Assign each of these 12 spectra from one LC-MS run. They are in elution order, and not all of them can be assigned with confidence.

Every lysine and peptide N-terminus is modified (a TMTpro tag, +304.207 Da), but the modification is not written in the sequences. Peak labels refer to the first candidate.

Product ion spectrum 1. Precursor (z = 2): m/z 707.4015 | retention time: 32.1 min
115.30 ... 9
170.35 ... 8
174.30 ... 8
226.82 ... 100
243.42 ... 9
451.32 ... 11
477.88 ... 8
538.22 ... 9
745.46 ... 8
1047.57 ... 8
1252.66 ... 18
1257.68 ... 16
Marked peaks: nothing assigned
Peptide call: no confident match

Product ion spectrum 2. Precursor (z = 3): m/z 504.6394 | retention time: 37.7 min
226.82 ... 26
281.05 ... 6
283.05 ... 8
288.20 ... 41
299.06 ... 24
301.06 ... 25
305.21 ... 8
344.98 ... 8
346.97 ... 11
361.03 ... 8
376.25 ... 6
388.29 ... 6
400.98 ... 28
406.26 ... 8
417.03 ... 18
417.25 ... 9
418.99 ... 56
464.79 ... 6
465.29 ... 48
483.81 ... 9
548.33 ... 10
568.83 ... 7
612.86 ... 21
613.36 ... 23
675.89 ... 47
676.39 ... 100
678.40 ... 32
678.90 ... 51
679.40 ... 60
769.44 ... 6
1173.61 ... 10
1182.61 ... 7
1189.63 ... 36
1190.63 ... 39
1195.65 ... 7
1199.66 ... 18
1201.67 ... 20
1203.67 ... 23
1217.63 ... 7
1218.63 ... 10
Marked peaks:
288.20	y2 +LR
417.25	y3 +E
568.83	y7(2+)
376.25	b1 +A
483.81	b4(2+) +GTK
612.86	b6(2+) +EE
305.21	intact tag
613.36	b6(2+) 13C
Peptide call: AGTKEELR - highly likely
Source protein: Sensory/regulatory protein RpfC (Bd3430, Q6MHV5)
Protein positions: 695-702

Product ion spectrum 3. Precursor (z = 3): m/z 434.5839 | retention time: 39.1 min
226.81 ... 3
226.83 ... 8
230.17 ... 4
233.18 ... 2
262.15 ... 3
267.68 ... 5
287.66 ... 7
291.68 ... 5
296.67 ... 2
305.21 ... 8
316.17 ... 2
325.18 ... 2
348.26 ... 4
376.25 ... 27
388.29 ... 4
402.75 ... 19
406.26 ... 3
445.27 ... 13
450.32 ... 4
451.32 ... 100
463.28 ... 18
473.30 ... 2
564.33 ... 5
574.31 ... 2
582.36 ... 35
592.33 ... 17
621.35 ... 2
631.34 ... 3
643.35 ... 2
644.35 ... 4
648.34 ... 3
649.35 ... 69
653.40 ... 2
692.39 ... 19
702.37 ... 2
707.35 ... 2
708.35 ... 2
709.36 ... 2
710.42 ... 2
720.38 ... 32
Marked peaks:
451.32	y1 +K
582.36	y2 +M
291.68	y2(2+)
653.40	y3 +A
710.42	y4 +G
376.25	b1 +A
463.28	b2 +S
592.33	b3 +E
649.35	b4 +G
720.38	b5 +A
445.27	b2-H2O
574.31	b3-H2O
631.34	b4-H2O
702.37	b5-H2O
348.26	a1
564.33	a3
621.35	a4
692.39	a5
305.21	intact tag
Peptide call: ASEGAMK - almost certain
Source protein: Glyceraldehyde-3-phosphate dehydrogenase (gapdh, Q6MP20)
Protein positions: 264-270

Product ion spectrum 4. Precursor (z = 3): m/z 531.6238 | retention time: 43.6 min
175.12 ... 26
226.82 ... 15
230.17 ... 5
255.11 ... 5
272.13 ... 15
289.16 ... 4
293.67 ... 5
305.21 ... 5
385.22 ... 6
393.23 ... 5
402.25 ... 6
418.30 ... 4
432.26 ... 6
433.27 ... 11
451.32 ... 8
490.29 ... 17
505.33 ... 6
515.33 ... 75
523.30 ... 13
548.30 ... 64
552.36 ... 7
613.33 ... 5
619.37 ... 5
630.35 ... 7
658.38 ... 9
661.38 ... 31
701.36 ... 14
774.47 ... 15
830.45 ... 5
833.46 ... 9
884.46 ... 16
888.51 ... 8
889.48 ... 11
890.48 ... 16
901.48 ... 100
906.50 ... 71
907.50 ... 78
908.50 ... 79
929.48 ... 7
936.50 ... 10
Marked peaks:
175.12	y1 +R
432.26	y4 +AVS
701.36	y7 +PGD
418.30	b1 +L
505.33	b2 +S
619.37	b3 +N
305.21	intact tag
Peptide call: LSNTTAPGDAVSR - highly likely
Source protein: Transglycosylase SLT domain-containing protein (Bd1830, Q6MM18)
Protein positions: 360-372

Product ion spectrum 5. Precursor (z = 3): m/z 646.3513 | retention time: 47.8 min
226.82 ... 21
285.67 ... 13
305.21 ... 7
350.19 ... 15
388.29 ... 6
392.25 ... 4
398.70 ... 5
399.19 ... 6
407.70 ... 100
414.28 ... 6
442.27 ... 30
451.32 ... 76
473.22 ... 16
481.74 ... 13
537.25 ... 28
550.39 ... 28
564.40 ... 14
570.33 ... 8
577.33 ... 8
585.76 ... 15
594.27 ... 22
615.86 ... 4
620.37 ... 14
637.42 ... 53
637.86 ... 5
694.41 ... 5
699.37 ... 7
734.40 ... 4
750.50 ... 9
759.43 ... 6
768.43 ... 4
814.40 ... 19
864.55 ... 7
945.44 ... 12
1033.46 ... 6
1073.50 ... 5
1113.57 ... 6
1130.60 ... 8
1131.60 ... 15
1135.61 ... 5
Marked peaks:
451.32	y1 +K
550.39	y2 +V
637.42	y3 +S
750.50	y4 +L
864.55	y5 +N
442.27	b1 +H
570.33	b2 +Q
285.67	b2(2+)
699.37	b3 +E
350.19	b3(2+)
814.40	b4 +D
407.70	b4(2+)
945.44	b5 +M
473.22	b5(2+)
1073.50	b6 +Q
537.25	b6(2+)
594.27	b7(2+) +N
398.70	b4-H2O(2+)
399.19	b4-NH3(2+)
585.76	b7-NH3(2+)
414.28	a1
305.21	intact tag
Peptide call: HQEDMQNLSVK - almost certain
Source protein: Hypthetical protein (Bd2100, Q6MLB4)
Protein positions: 540-550

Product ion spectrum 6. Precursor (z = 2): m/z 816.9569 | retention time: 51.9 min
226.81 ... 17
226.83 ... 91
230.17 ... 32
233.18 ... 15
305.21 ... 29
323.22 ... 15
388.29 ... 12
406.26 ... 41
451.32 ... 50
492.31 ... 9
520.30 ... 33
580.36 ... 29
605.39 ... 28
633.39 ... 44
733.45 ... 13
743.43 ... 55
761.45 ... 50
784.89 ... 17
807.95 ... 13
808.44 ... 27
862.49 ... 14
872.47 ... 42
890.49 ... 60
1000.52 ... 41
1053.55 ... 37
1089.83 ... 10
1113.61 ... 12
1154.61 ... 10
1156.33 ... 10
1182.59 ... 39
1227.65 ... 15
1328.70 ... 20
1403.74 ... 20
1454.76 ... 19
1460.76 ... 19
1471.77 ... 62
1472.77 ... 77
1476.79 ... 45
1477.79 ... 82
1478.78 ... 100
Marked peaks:
451.32	y1 +K
580.36	y2 +E
743.43	y3 +Y
872.47	y4 +E
1000.52	y5 +Q
1113.61	y6 +L
1227.65	y7 +N
406.26	b1 +T
520.30	b2 +N
633.39	b3 +L
761.45	b4 +Q
890.49	b5 +E
1053.55	b6 +Y
1182.59	b7 +E
492.31	a2
605.39	a3
862.49	a5
1154.61	a7
807.95	prec-H2O(2+)
808.44	prec-NH3(2+)
305.21	intact tag
Peptide call: TNLQEYEK - almost certain
Source protein: Uncharacterized protein (Bd1473, Q6MMZ6)
Protein positions: 44-51

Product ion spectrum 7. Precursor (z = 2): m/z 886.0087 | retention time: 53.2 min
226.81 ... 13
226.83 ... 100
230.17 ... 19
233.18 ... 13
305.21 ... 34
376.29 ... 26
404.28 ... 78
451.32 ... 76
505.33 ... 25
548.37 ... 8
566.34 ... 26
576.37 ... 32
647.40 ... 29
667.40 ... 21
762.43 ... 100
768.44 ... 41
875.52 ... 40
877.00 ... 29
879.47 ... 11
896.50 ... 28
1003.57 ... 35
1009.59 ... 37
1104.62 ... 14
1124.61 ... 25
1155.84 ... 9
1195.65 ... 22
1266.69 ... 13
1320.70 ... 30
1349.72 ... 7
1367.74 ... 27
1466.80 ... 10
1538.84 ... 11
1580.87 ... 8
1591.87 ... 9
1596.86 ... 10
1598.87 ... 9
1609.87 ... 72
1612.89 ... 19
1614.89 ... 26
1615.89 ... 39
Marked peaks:
451.32	y1 +K
566.34	y2 +D
667.40	y3 +T
768.44	y4 +T
896.50	y5 +Q
1009.59	y6 +I
1124.61	y7 +D
1195.65	y8 +A
1266.69	y9 +A
1367.74	y10 +T
404.28	b1 +V
505.33	b2 +T
576.37	b3 +A
647.40	b4 +A
762.43	b5 +D
875.52	b6 +I
1003.57	b7 +Q
1104.62	b8 +T
1320.70	b10 +TD
879.47	y5-NH3
1349.72	y10-H2O
376.29	a1
548.37	a3
877.00	prec-H2O(2+)
305.21	intact tag
Peptide call: VTAADIQTTDK - almost certain
Source protein: DNA-directed RNA polymerase subunit alpha (rpoA, Q6MJ36)
Protein positions: 116-126

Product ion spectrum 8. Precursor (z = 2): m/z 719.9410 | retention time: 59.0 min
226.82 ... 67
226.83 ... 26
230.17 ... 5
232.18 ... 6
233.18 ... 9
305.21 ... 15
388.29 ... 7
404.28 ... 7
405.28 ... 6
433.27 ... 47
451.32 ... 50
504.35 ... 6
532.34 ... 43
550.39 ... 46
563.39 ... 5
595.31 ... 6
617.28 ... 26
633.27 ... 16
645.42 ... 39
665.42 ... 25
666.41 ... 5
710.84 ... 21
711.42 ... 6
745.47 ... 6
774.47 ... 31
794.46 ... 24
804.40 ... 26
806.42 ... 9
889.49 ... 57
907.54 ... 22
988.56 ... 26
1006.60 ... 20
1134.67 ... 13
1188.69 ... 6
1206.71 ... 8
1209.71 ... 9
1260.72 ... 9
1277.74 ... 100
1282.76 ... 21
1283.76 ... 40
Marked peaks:
451.32	y1 +K
550.39	y2 +V
665.42	y3 +D
794.46	y4 +E
907.54	y5 +L
1006.60	y6 +V
433.27	b1 +Q
532.34	b2 +V
645.42	b3 +L
774.47	b4 +E
889.49	b5 +D
988.56	b6 +V
405.28	a1
504.35	a2
711.42	prec-NH3(2+)
305.21	intact tag
Peptide call: QVLEDVK - almost certain
Source protein: Aminopeptidase N (pepN, Q6MK88)
Protein positions: 764-770

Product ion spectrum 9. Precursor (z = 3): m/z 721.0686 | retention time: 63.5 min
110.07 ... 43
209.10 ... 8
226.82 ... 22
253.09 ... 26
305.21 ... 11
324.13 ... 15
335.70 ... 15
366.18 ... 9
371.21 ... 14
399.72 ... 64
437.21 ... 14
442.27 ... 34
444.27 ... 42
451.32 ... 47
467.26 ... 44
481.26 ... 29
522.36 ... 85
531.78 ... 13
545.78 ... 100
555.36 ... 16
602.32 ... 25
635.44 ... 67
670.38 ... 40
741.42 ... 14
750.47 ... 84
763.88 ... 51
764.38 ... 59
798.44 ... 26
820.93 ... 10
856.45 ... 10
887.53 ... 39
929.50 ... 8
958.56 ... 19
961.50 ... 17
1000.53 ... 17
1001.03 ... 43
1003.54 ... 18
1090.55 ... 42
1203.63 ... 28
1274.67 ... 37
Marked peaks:
451.32	y1 +K
522.36	y2 +A
635.44	y3 +I
750.47	y4 +D
887.53	y5 +H
444.27	y5(2+)
958.56	y6 +A
442.27	b1 +H
555.36	b2 +L
670.38	b3 +D
335.70	b3(2+)
741.42	b4 +A
371.21	b4(2+)
798.44	b5 +G
399.72	b5(2+)
961.50	b6 +Y
481.26	b6(2+)
1090.55	b7 +E
545.78	b7(2+)
1203.63	b8 +L
602.32	b8(2+)
1274.67	b9 +A
763.88	b11(2+) +HD
209.10	int AH
253.09	int HD
324.13	int AHD
366.18	int HDI
437.21	int LAHD
110.07	immonium H
305.21	intact tag
764.38	b11(2+) 13C
Peptide call: HLDAGYELAHDIAK - almost certain
Source protein: Urocanate hydratase (hutU, Q6MJM2)
Protein positions: 530-543

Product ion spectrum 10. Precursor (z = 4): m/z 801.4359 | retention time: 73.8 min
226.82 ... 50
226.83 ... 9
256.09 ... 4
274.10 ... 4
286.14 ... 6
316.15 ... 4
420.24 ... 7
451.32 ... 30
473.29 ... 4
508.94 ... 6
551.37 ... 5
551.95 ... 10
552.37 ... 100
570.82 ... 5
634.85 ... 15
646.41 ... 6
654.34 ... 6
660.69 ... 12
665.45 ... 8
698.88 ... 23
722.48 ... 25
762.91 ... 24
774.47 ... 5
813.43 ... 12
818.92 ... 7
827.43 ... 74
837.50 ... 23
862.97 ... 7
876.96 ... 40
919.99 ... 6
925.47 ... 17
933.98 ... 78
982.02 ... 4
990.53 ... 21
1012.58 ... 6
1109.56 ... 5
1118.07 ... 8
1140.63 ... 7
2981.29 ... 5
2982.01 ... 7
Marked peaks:
451.32	y1 +K
552.37	y2 +T
665.45	y3 +I
722.48	y4 +G
837.50	y5 +D
420.24	b1 +D
646.41	b3 +LL
774.47	b4 +Q
1012.58	b6 +TH
1140.63	b7 +Q
570.82	b7(2+)
634.85	b8(2+) +Q
698.88	b9(2+) +Q
762.91	b10(2+) +Q
827.43	b11(2+) +E
876.96	b12(2+) +V
933.98	b13(2+) +N
990.53	b14(2+) +I
818.92	b11-NH3(2+)
925.47	b13-NH3(2+)
982.02	b14-NH3(2+)
1118.07	b17-H2O(2+)
256.09	int GES-H2O
274.10	int GES
286.14	int LDG
316.15	int SLD
Peptide call: DLLQTHQQQQEVNIGESLDGITK - almost certain
Source protein: Cell division protein FtsA (ftsA, Q6MIG8)
Protein positions: 386-408

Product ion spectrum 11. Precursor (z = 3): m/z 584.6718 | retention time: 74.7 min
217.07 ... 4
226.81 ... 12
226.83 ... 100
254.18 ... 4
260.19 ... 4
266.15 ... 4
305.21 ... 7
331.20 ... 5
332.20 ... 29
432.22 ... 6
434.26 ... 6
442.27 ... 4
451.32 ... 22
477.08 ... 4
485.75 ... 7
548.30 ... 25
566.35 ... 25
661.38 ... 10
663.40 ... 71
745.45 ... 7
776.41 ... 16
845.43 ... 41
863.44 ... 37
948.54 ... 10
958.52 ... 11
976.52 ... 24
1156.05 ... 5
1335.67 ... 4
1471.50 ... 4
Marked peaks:
451.32	y1 +K
566.35	y2 +D
663.40	y3 +P
332.20	y3(2+)
434.26	b1 +E
548.30	b2 +N
661.38	b3 +L
776.41	b4 +D
863.44	b5 +S
976.52	b6 +L
845.43	b5-H2O
958.52	b6-H2O
948.54	a6
305.21	intact tag
Peptide call: ENLDSLIPDK - almost certain
Source protein: Protein-P-II uridylyltransferase (glnD, Q6MLQ2)
Protein positions: 325-334

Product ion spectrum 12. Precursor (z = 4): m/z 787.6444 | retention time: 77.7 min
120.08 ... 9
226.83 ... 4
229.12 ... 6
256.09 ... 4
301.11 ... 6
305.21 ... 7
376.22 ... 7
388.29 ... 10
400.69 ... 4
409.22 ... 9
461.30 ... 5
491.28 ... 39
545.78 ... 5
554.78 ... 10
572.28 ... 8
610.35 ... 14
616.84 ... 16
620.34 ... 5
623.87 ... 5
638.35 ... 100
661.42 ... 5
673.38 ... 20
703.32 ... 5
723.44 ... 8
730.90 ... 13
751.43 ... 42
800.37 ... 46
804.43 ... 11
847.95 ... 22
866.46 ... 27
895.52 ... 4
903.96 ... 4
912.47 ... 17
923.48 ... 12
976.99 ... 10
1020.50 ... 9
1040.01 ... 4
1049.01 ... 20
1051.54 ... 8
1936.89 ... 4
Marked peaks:
409.22	y3 +YAR
572.28	y4 +Y
703.32	y5 +M
800.37	y6 +P
400.69	y6(2+)
616.84	y7(2+) +K
673.38	y8(2+) +I
730.90	y9(2+) +D
804.43	y10(2+) +F
847.95	y11(2+) +S
912.47	y12(2+) +E
976.99	y13(2+) +E
1020.50	y14(2+) +S
1049.01	y15(2+) +G
491.28	b2 +GE
638.35	b3 +F
751.43	b4 +I
866.46	b5 +D
923.48	b6 +G
1051.54	b7 +Q
1040.01	y15-H2O(2+)
620.34	b3-H2O
610.35	a3
723.44	a4
229.12	int ID
301.11	int DGQ
661.42	int DIK
120.08	immonium F
305.21	intact tag
Peptide call: GEFIDGQGSEESFDIKPMYYAR - almost certain
Source protein: Pmm protein (pmm, Q6MRQ8)
Protein positions: 137-158

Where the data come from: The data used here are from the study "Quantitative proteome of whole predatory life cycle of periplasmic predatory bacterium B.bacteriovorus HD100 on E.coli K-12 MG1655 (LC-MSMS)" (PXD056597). The sample was taken from Bdellovibrio bacteriovorus HD100. The sample: strain: HD100 and K-12 MG1655; material: cell pellet; genotype: wild type; medium: Ca/HEPES buffer. Digested with trypsin. The spectra were recorded on Orbitrap Fusion Lumos.